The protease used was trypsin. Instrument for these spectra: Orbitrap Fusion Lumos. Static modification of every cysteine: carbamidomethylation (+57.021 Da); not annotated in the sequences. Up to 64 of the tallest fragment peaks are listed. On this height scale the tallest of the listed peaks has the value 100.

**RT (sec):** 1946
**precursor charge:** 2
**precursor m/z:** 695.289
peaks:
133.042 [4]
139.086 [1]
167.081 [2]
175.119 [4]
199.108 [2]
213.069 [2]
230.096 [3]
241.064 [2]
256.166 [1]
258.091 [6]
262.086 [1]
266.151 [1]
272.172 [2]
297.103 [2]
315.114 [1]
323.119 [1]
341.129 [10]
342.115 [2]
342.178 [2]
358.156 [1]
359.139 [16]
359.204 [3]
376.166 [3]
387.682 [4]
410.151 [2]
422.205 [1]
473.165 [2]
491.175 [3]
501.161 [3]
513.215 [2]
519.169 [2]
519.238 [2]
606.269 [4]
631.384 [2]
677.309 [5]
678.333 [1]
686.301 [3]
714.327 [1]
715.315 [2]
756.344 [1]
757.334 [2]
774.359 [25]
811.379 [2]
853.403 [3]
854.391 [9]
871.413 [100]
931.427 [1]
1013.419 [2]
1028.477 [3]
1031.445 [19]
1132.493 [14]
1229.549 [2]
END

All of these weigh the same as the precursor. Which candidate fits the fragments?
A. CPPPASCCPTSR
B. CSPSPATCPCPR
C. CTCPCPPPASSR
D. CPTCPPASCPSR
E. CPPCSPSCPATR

The answer is D, CPTCPPASCPSR. Ion matches (b and y): 4 for A, 3 for B, 5 for C, 14 for D and 4 for E.

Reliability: 99%
Labelled peaks: 133.042 is a1+, 175.119 is y1+, 199.108 is int. PT, 230.096 is a2+, 258.091 is b2+, 262.086 is int. TC, 266.151 is int. PPA, 341.129 is b3-H2O+, 342.178 is y3-NH3+, 359.139 is b3+, 359.204 is y3+, 387.682 is y7++, 491.175 is a4+, 501.161 is b4-H2O+, 513.215 is int. PPASC, 519.169 is b4+, 519.238 is y4+, 606.269 is y5+, 677.309 is y6+, 756.344 is y7-H2O+, 757.334 is y7-NH3+, 774.359 is y7+, 853.403 is y8-H2O+, 854.391 is y8-NH3+, 871.413 is y8+, 1013.419 is y9-H2O+, 1031.445 is y9+, 1132.493 is y10+, 1229.549 is y11+